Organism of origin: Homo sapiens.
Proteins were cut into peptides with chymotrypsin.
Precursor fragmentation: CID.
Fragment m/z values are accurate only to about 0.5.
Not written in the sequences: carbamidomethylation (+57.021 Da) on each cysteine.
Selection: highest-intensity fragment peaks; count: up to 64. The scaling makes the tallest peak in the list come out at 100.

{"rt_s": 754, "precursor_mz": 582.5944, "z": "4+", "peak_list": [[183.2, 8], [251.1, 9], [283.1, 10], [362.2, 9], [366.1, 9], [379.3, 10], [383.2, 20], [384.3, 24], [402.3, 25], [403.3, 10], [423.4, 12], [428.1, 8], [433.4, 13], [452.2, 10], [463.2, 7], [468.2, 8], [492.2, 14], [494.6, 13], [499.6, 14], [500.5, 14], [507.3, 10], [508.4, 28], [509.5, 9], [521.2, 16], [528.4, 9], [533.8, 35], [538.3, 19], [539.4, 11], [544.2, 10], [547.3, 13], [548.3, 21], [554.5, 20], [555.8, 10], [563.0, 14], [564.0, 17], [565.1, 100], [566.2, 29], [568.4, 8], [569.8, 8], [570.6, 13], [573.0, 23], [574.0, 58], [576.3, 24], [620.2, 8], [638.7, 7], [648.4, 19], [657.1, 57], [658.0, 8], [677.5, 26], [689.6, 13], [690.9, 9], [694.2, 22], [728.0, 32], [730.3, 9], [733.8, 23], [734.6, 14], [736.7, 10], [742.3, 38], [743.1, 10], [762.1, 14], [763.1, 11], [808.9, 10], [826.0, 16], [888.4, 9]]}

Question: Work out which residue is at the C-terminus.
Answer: Lysine [K].

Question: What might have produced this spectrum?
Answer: KCKVSNKGLPAPIEKTISKTK (99%)

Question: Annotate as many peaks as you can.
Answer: 463.2 [y4]; 576.3 [y5]; 677.5 [y6]; 468.2 [y8++]; 573.0 [y10++]; 657.1 [y12++]; 742.3 [y14++]; 423.4 [b7++]; 762.1 [b14++]; 826.0 [b15++]; 728.0 [b20+++]; 569.8 [y16-H2O+++]; 508.4 [b9++ or b14+++]

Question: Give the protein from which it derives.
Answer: Immunoglobulin heavy constant gamma 2 (IGHG2, P01859), residues 199 to 219.

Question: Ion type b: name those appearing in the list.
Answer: b7, b14, b15 and b20.